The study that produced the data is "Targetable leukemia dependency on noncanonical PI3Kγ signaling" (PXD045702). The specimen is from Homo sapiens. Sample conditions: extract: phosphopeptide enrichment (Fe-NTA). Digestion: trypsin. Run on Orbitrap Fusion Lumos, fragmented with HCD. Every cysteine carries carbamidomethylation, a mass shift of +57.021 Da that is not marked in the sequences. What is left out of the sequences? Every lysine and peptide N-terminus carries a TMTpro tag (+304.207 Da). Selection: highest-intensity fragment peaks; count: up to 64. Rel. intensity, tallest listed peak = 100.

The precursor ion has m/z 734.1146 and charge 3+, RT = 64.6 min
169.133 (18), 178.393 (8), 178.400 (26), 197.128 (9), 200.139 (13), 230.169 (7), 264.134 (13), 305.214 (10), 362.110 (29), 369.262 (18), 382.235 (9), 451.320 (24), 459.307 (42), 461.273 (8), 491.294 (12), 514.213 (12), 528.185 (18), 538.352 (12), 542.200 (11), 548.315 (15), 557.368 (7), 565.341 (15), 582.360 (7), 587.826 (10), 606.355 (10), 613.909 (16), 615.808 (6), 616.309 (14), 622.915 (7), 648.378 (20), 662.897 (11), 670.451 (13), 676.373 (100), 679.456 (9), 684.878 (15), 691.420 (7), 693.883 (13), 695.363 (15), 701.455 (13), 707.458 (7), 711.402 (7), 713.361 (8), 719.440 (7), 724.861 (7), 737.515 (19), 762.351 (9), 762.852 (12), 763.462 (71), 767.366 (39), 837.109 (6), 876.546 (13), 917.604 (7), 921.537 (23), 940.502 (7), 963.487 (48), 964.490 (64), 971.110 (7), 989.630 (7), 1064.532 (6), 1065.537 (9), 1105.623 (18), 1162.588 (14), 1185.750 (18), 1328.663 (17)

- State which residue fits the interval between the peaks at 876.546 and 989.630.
  The gap comes to 113.084. The residue that fits is leucine or isoleucine (L/I), residue mass 113.084.

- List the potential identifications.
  {"KPT(+79.97)PVLLPQSK": "confident"}

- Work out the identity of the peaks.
  y1 451.320 | y2 538.352 | y4 763.462 | y4^2 382.235 | y5 876.546 | y6 989.630 | y8 1185.750 | b1 737.515 | b1^2 369.262 | b5^2 606.355 | b6^2 662.897 | b7^2 719.440 | b3-H3PO4 917.604 | b3-H3PO4^2 459.307 | b5-H3PO4^2 557.368 | b6-H3PO4^2 613.909 | b7-H3PO4^2 670.451 | precursor-H3PO4^3 701.455 | whole tag 305.214

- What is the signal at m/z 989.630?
  m/z 989.630 represents y6, namely the last 6 residues (LLPQSK), charge 1+.

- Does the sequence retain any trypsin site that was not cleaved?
  None.

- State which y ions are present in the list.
  y1, y2, y4, y5, y6 and y8.

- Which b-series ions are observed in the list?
  b1, b5, b6 and b7.